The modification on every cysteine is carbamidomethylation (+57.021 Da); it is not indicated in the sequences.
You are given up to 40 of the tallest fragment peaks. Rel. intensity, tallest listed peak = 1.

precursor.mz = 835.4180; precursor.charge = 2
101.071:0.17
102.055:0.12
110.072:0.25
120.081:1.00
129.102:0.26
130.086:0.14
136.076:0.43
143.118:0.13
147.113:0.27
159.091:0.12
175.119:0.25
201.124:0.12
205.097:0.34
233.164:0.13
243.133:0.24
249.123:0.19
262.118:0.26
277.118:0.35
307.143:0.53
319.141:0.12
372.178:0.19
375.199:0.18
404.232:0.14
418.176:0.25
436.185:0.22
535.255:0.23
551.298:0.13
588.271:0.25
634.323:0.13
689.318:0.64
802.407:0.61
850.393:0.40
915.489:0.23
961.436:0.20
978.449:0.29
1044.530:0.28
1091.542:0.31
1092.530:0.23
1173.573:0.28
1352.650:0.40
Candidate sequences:
1. FGIGGFLQSEVVECK | 99%
PTMs: only the fixed ones; Chemical formula: C75H116N18O23S; Calculated mass: 1668.8181 Da; Matched intensity: 52%; Bonds covered: 11 of 14; From protein: Titin isoform X1 (ttn.2, A0AC58GHF7); Position in protein: 28608-28622; Species: Danio rerio; Order not shown by the fragments: F1-G2, G5-F6, S9-E10
Identified fragments: 101.071 = immonium Q, 102.055 = immonium E, 120.081 = immonium F, 129.102 = y1-18, 130.086 = y1-17, 147.113 = y1, 205.097 = b2, 262.118 = GGF internal, 307.143 = y2, 375.199 = b4, 418.176 = y3-18, 436.185 = y3, 535.255 = y4, 634.323 = y5, 850.393 = y7, 961.436 = y8-17, 978.449 = y8, 1091.542 = y9, 1352.650 = y12

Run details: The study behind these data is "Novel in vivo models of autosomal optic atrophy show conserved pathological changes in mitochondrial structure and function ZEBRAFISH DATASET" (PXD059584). The sample material stems from Danio rerio. Sample conditions: material: larval heads. The proteins had been digested by trypsin. Which instrument? Q Exactive. Processing: isotope clusters collapsed and converted to charge 1; other peaks left as measured.